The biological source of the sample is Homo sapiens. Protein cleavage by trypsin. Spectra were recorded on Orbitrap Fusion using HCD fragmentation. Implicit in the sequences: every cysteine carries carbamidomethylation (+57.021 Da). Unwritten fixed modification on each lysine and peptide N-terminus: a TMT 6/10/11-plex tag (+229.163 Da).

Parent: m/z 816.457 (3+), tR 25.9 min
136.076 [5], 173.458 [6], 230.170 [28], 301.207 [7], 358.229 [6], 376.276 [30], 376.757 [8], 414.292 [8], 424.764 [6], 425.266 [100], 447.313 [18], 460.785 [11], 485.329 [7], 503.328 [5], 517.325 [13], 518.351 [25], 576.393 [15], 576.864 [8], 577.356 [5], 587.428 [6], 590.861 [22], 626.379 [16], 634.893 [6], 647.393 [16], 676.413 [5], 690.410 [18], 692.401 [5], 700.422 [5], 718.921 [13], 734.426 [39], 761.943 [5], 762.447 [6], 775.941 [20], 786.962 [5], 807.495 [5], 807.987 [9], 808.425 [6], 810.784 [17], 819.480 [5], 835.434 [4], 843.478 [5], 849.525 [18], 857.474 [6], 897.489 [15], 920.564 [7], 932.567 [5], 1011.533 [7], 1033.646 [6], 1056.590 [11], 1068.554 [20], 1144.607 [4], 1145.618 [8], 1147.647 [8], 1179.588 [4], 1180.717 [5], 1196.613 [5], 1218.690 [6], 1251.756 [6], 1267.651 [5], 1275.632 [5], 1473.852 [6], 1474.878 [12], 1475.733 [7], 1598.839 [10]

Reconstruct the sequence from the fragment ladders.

For the precursor at m/z 816.457 in charge state 3+, the neutral mass is 2446.349 Da.

Reading from the C-terminal end, the y series starts at water plus a proton (19.018):
y1 376.276: +357.258 = K(+229.16)
y2 447.313: +71.037 = A
y3 518.351: +71.038 = A
y4 647.393: +129.042 = E
y5 734.426: +87.033 = S
y6 897.489: +163.063 = Y
y7 1011.533: +114.044 = N
y8 1068.554: +57.021 = G
y9 1196.613: +128.059 = Q
y10 1267.651: +71.038 = A
y ion 1598.839: +331.188 = a gap (residues unknown)
Last y ion to whole peptide (MH+): 848.52 = a gap (residues unknown)

b ions read from the N-terminal end; the starting point is a proton (1.007):
b1 587.428: +586.421 = K(+229.16) with the terminal +229.16
b3 849.525: +262.097 = tentatively D + F, or M + M, order unknown
b4 920.564: +71.039 = A
b5 1033.646: +113.082 = L/I
b6 1180.717: +147.071 = F
b7 1251.756: +71.039 = A

The steps fix K{262.097}ALFAQGNYSEAAK, where a mass stands for residues that they leave open. L = Leu or Ile.

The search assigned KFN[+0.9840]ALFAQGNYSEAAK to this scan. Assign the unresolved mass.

262.097: FN[+0.9840], 262.095 by calculation
Its calculated mass is 2446.346 Da, and the precursor gives 2446.349.

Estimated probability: 98%
Peak assignments: 136.076 = imm. Y, 230.170 = tag ion, 376.276 = y1, 425.266 = b3++, 447.313 = y2, 460.785 = b4++, 517.325 = b5++, 518.351 = y3, 587.428 = b1, 590.861 = b6++, 626.379 = b7++, 647.393 = y4, 690.410 = b8++, 718.921 = b9++, 734.426 = y5, 775.941 = b10++, 810.784 = precursor-NH3+++, 849.525 = b3, 857.474 = b11++, 897.489 = y6, 920.564 = b4, 1011.533 = y7, 1033.646 = b5, 1068.554 = y8, 1179.588 = y9-NH3, 1180.717 = b6, 1196.613 = y9, 1251.756 = b7, 1267.651 = y10, 1598.839 = y13